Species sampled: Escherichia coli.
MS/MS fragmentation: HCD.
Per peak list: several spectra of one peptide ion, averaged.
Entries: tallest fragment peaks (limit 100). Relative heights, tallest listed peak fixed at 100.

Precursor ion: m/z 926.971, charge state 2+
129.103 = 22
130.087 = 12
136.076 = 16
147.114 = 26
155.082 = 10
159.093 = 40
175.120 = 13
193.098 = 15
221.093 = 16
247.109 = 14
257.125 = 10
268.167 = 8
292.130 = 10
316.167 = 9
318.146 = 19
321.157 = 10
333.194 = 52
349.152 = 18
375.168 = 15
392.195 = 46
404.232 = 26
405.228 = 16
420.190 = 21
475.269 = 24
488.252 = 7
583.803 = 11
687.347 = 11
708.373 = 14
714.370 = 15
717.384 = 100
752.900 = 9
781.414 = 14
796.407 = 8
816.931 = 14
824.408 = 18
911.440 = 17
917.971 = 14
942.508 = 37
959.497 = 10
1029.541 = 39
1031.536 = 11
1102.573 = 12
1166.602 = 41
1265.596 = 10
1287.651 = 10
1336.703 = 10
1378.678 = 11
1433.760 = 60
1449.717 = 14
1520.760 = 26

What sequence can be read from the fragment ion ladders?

The uncharged mass of the precursor at m/z 926.971 (2+) is 1851.927 Da.

y series, read from the C-terminus, starting from water plus a proton (19.018):
y1 147.114: +128.096 = K
y2 333.194: +186.080 = W
y3 404.232: +71.038 = A
y4 475.269: +71.037 = A
y? 942.508: +467.239 = a gap that this step does not resolve
y? 1029.541: +87.033 = S
y? 1166.602: +137.061 = H
y? 1336.703: +170.101 = a gap that fits A + V, or G + L/I (order open)
y? 1433.760: +97.057 = P
Remaining mass between the last y ion and MH+: 419.17 = a gap that this step does not resolve

Take a proton (1.007) as the start and read the b series from the N-terminus:
b2 221.093: +220.086 = a gap that fits G + Y (order open)
b3 292.130: +71.037 = A
b4 349.152: +57.022 = G
b5 420.190: +71.038 = A
b? 687.347: +267.157 = a gap that this step does not resolve
b? 824.408: +137.061 = H
b? 911.440: +87.032 = S
b? 1265.596: +354.156 = a gap that this step does not resolve
b? 1378.678: +113.082 = L/I
b? 1449.717: +71.039 = A
b? 1520.760: +71.043 = A
Step from the final b ion to the whole peptide (MH+ - H2O): 314.16 = a gap that fits K + W (order open)

Partial sequence: <220.086>AGAP<170.101>HS<354.156>LAAWK. Read L as L or I.

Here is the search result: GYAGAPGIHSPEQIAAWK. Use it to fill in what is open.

220.086 = GY (calculated 220.085)
170.101 = GI (calculated 170.106)
354.156 = PEQ (calculated 354.154)
Calculated mass 1851.927 Da; observed 1851.927 Da.

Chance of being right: 0.99
Explained peaks: 129.103 y1-H2O+; 130.087 y1-NH3+; 136.076 Imm-Y; 147.114 y1+; 155.082 PG internal; 159.093 Imm-W; 193.098 a2+; 221.093 b2+; 268.167 PGI internal; 292.130 b3+; 316.167 y2-NH3+; 321.157 a4+; 333.194 y2+; 349.152 b4+; 392.195 a5+; 404.232 y3+; 405.228 PGIH internal; 420.190 b5+; 475.269 y4+; 583.803 y10++; 687.347 b8+; 708.373 y13-H2O++; 717.384 y13++; 752.900 y14++; 781.414 y15++; 796.407 a9+; 816.931 y16++; 824.408 b9+; 911.440 b10+; 917.971 precursor-H2O++; 942.508 y8+; 1029.541 y9+; 1166.602 y10+; 1265.596 b13+; 1336.703 y12+; 1378.678 b14+; 1433.760 y13+; 1449.717 b15+; 1520.760 b16+